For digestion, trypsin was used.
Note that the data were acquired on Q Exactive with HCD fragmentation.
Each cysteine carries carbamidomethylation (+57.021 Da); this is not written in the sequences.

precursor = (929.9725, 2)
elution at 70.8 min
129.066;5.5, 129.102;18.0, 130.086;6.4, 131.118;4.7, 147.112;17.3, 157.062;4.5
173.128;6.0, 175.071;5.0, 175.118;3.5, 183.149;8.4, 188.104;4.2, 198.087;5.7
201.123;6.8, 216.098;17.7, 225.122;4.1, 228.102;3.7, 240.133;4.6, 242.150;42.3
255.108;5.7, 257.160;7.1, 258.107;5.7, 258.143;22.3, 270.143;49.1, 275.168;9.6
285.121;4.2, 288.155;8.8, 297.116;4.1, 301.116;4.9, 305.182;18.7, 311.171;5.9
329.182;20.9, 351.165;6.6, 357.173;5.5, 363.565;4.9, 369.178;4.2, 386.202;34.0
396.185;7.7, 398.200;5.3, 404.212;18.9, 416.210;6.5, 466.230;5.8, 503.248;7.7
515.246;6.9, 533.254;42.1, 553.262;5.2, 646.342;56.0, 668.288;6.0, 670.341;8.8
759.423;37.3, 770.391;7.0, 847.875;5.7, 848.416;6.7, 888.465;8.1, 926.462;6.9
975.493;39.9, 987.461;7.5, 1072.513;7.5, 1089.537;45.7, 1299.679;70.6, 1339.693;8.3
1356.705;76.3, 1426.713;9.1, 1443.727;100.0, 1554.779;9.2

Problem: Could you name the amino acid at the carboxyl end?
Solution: Lysine [K].

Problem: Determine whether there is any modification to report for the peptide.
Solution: No modifications to list.

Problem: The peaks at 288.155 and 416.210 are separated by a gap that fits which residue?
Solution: Spacing 128.055 -> glutamine (Q), residue mass 128.059.

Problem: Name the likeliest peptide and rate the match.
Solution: SSLQSGPLNSELLEEQK (confidence 99%)

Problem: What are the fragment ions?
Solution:
1443.727  y13
1356.705  y12
1299.679  y11
646.342  y5
270.143  b3-H2O
1089.537  y9
242.150  int LQ
533.254  y4
975.493  y8
759.423  y6
386.202  y3-H2O
258.143  y2-NH3
329.182  int SLQ
404.212  y3
129.102  y1-H2O
216.098  int QS
147.112  y1
275.168  y2
1554.779  y14-NH3
1426.713  y13-NH3
288.155  b3
670.341  y12-NH3^2+
888.465  y7
503.248  b5
1072.513  y9-NH3
257.160  y2-H2O
770.391  b8
515.246  y4-H2O
201.123  int SL
416.210  b4
130.086  y1-NH3
173.128  int SL-CO
311.171  int SLQ-H2O
258.107  int EQ
198.087  int QS-H2O
398.200  b4-H2O
175.071  b2
157.062  b2-H2O
188.104  int QS-CO

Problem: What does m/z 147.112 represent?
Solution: The annotation at m/z 147.112 is y1, which stands for the last residue (K), charge 1+.

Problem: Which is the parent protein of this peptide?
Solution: Cell division control protein 31 (CDC31, P06704), residues 6 to 22.